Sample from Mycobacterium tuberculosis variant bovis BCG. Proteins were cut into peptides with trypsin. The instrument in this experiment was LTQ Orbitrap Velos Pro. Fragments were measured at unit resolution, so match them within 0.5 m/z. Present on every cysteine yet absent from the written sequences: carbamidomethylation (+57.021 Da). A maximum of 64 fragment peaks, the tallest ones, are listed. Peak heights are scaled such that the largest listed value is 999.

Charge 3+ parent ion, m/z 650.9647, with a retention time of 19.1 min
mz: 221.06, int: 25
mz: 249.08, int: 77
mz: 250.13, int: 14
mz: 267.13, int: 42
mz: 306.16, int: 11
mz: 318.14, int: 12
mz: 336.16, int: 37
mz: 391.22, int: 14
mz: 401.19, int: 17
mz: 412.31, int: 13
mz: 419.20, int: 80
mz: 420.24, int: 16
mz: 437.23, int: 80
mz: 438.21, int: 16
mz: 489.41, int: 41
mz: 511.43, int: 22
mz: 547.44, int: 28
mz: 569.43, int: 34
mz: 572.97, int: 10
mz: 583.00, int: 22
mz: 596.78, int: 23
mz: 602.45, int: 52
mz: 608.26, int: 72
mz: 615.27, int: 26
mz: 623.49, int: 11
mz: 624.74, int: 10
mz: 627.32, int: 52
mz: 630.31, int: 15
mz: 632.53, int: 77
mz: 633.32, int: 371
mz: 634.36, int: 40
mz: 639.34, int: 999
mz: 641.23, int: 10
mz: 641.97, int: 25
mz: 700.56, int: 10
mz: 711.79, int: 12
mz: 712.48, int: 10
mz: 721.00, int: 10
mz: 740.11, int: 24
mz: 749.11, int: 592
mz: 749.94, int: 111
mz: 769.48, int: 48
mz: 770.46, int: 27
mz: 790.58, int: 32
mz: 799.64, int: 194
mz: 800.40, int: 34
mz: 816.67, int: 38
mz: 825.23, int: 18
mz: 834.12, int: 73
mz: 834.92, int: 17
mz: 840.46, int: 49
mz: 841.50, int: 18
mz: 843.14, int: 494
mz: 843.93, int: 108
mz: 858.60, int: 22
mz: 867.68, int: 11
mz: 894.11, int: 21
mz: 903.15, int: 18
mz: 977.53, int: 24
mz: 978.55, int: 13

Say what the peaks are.
249.08 [b_2-H2O]; 267.13 [b_2]; 336.16 [b_3-H2O]; 437.23 [b_4-H2O]; 438.21 [b_4-H2O isotope]; 489.41 [y_9^2]; 511.43 [y_5]; 569.43 [y_10^2]; 633.32 [b_6-H2O]; 634.36 [b_6-H2O isotope]; 749.11 [y_13^2]; 769.48 [y_7]; 799.64 [y_14^2]; 840.46 [y_8]; 841.50 [y_8 isotope]; 843.14 [y_15^2]; 977.53 [y_9]; 978.55 [y_9 isotope]

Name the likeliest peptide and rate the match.
EHSTPVYCHAEEVGHAK, 0.99

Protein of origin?
Beta lactamase like protein (DKC2_0435, A0A045J3G1), residues 100 to 116; the same sequence is also encoded elsewhere (other genes: 3).